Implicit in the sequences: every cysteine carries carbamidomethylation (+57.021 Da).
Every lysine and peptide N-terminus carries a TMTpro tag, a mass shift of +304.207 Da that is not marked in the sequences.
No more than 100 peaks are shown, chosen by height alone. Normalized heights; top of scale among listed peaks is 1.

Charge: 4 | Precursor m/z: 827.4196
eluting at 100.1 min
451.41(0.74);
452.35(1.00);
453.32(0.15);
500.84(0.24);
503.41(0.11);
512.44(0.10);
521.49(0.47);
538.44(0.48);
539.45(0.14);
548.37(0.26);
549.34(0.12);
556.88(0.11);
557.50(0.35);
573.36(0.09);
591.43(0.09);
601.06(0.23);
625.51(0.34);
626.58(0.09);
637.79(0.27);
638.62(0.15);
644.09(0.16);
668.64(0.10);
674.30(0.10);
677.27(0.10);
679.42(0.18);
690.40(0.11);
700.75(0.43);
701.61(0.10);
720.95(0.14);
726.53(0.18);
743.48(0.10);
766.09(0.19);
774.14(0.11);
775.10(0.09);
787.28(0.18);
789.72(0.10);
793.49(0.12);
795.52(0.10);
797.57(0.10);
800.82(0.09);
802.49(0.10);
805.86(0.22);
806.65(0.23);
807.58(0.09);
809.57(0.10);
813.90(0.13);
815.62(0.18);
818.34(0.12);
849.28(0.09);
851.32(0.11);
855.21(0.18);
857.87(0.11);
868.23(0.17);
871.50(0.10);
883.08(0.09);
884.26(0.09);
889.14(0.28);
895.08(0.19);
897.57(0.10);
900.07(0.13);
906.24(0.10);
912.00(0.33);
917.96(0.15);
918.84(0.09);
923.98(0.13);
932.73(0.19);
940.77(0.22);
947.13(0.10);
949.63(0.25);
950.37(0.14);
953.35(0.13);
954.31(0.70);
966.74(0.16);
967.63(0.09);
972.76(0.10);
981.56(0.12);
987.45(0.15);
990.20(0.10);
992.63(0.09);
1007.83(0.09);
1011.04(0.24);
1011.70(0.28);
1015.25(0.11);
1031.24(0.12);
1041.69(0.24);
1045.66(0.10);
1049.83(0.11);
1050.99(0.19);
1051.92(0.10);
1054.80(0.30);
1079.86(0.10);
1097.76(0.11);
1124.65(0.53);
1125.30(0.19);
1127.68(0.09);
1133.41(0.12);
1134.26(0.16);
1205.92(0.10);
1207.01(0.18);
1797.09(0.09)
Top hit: FPPPQELSQDSFGSQASSAPSMTSSK, probability 99%
Mods: only the fixed ones
Chemical formula: C131[13C]14H226N32[15N]4O49S
Monoisotopic mass: 3305.6371 Da
Precursor error: +3.7 ppm
Protein's organism: Homo sapiens
Precursor neutral mass: 3305.649 Da
Residues whose order the peaks leave open: E6-L7, S8-Q9, S14-Q15, P20-M22
Assignments: [(451.41, "y1+"), (452.35, "b1+"), (453.32, "b1+ iso1"), (521.49, "a2+ or y7++"), (538.44, "y2+"), (539.45, "y2+ iso1"), (556.88, "y8++"), (625.51, "y3+"), (626.58, "y3+ iso1"), (644.09, "y10++"), (679.42, "y11++"), (726.53, "y4+"), (743.48, "b4+"), (787.28, "y13++"), (815.62, "y14++"), (868.23, "b13++"), (871.50, "b5+"), (889.14, "y15++"), (932.73, "y16++"), (966.74, "b15-H2O++"), (990.20, "y17++"), (1011.04, "b16++"), (1041.69, "y7+"), (1054.80, "b17++"), (1097.76, "y19++"), (1124.65, "b19-H2O++")]

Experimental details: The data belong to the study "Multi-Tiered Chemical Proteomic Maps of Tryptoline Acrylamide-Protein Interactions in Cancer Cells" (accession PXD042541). organism=Homo sapiens. Recorded for this sample: strain: Ramos; material: cells. Proteolytic enzyme: trypsin. Fragmentation technique: CID. Expect fragment mass errors of up to 0.5 m/z.